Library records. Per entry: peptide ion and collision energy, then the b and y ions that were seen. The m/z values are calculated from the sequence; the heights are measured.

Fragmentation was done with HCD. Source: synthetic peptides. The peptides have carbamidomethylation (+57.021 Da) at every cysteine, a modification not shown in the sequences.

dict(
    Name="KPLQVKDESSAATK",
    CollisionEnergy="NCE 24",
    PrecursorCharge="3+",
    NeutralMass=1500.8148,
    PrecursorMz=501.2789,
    peaks=[(147.1128, 6, "y1"), (226.1550, 2, "b2"), (248.1605, 4, "y2"), (319.1976, 2, "y3"), (347.7342, 1, "b6^2"), (390.2347, 1, "y4"), (404.6878, 2, "y8^2"), (405.2476, 7, "b7^2"), (467.2976, 2, "b4"), (468.7353, 3, "y9^2"), (469.7689, 5, "b8^2"), (477.2667, 3, "y5"), (513.2849, 1, "b9^2"), (518.2695, 2, "y10^2"), (564.2988, 10, "y6"), (566.3661, 10, "b5"), (582.2988, 4, "y11^2"), (592.3195, 2, "b11^2"), (627.8381, 5, "b12^2"), (638.8408, 12, "y12^2"), (678.3619, 8, "b13^2"), (687.3672, 100, "y13^2"), (693.3414, 6, "y7"), (694.4610, 3, "b6"), (808.3683, 12, "y8"), (936.4633, 2, "y9"), (1035.5317, 1, "y10")]
)

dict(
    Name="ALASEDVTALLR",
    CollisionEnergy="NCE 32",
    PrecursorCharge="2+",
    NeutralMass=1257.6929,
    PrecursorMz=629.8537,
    peaks=[(175.1190, 13, "y1"), (185.1284, 100, "b2"), (256.1656, 22, "b3"), (288.2030, 11, "y2"), (343.1976, 5, "b4"), (401.2871, 10, "y3"), (472.3242, 18, "y4"), (573.3719, 58, "y5"), (587.2672, 3, "b6"), (672.4403, 36, "y6"), (787.4672, 54, "y7"), (916.5098, 33, "y8"), (1003.5419, 74, "y9"), (1074.5790, 80, "y10")]
)

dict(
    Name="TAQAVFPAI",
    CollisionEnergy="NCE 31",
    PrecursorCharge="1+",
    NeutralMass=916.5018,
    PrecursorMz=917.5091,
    peaks=[(132.1019, 1, "y1"), (173.0921, 8, "b2"), (203.1390, 5, "y2"), (300.1918, 65, "y3"), (301.1506, 46, "b3"), (372.1878, 100, "b4"), (447.2602, 66, "y4"), (471.2562, 46, "b5"), (618.3246, 16, "b6"), (715.3774, 1, "b7")]
)

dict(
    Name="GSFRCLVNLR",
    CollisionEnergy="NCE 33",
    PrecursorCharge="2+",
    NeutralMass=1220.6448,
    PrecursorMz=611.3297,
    peaks=[(145.0608, 6, "b2"), (175.1190, 100, "y1"), (288.2030, 16, "y2"), (292.1292, 5, "b3"), (361.1761, 5, "b6^2"), (402.2459, 29, "y3"), (410.7104, 5, "b7^2"), (448.2303, 20, "b4"), (465.7687, 6, "y7^2"), (467.7318, 9, "b8^2"), (501.3144, 32, "y4"), (524.2739, 5, "b9^2"), (539.3029, 17, "y8^2"), (582.8190, 10, "y9^2"), (608.2609, 7, "b5"), (614.3984, 31, "y5"), (721.3450, 18, "b6"), (774.4291, 85, "y6"), (820.4134, 38, "b7"), (934.4564, 44, "b8"), (1047.5404, 26, "b9")]
)

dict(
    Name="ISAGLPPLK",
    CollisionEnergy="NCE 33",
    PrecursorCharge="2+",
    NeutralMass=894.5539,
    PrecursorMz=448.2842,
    peaks=[(147.1128, 4, "y1"), (201.1234, 10, "b2"), (260.1969, 2, "y2"), (329.1819, 3, "b4"), (357.2496, 10, "y3"), (454.3024, 100, "y4"), (567.3865, 2, "y5"), (624.4079, 9, "y6"), (636.3715, 1, "b7"), (695.4450, 20, "y7"), (782.4771, 26, "y8")]
)

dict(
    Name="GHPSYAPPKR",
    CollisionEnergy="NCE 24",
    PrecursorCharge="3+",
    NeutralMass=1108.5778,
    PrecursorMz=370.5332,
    peaks=[(175.1190, 9, "y1"), (195.0876, 100, "b2"), (249.1634, 35, "y4^2"), (284.6819, 3, "y5^2"), (303.2139, 2, "y2"), (307.1401, 3, "b6^2"), (366.2136, 2, "y6^2"), (379.1725, 3, "b4"), (400.2667, 41, "y3"), (409.7296, 7, "y7^2"), (458.2560, 100, "y8^2"), (497.3195, 89, "y4"), (542.2358, 13, "b5"), (568.3566, 21, "y5"), (613.2729, 23, "b6"), (731.4199, 29, "y6"), (818.4519, 32, "y7")]
)

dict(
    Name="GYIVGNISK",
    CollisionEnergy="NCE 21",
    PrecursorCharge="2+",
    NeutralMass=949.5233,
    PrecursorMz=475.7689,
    peaks=[(147.1128, 2, "y1"), (221.0921, 45, "b2"), (234.1448, 5, "y2"), (334.1761, 48, "b3"), (347.2289, 1, "y3"), (365.7265, 38, "y7^2"), (433.2445, 9, "b4"), (447.2582, 2, "y8^2"), (461.2718, 3, "y4"), (518.2933, 67, "y5"), (617.3617, 100, "y6"), (730.4457, 52, "y7")]
)